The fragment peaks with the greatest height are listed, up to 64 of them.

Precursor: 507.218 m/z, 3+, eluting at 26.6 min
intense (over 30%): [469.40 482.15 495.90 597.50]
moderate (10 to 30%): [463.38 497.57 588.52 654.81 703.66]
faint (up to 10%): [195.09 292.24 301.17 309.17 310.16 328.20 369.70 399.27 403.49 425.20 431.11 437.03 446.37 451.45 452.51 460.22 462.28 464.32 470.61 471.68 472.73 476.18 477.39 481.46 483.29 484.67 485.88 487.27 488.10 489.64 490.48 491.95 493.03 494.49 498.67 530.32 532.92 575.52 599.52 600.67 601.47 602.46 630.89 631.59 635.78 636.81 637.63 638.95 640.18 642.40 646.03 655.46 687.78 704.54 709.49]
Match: NPDEYYHAMHSR (very strong, 99%)
Mods: none
Monoisotopic mass: 1518.6310 Da
Matched intensity: 56%
Bonds covered: 7 of 11
Source protein: U3 small nucleolar RNA-associated protein 11 (UTP11, P34247)
Protein positions: 59-70
Residues whose order the peaks leave open: H7-A8, H10-R12
Identified fragments: 399.27 y3; 530.32 y4; 369.70 y6²⁺; 532.92 y8²⁺; 597.50 y9²⁺; 654.81 y10²⁺; 703.66 y11²⁺; 469.40 y11³⁺; 495.90 b8²⁺; 588.52 y9-H2O²⁺; 463.38 y11-H2O³⁺; 309.17 b3-H2O

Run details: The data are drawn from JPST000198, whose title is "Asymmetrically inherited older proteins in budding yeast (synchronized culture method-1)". Sample from Saccharomyces cerevisiae. The study looks for older proteins that are asymmetrically kept by budding yeast mother cells during division. Cells were synchronized in G1 with alpha-factor mating pheromone, then grown through one cycle while newly made proteins were labelled with a stable isotope amino acid. Mother and daughter cells were then separated and analysed in three datasets, each split into fractions. Recorded for this sample: material: mother cells; treatment: alpha-factor synchronization; time: one cell cycle after G1 release; fraction: fraction 12. Enzymatic digestion was performed using trypsin. The experiment used LTQ Orbitrap as its mass spectrometer. Expect fragment mass errors of up to 0.5 m/z.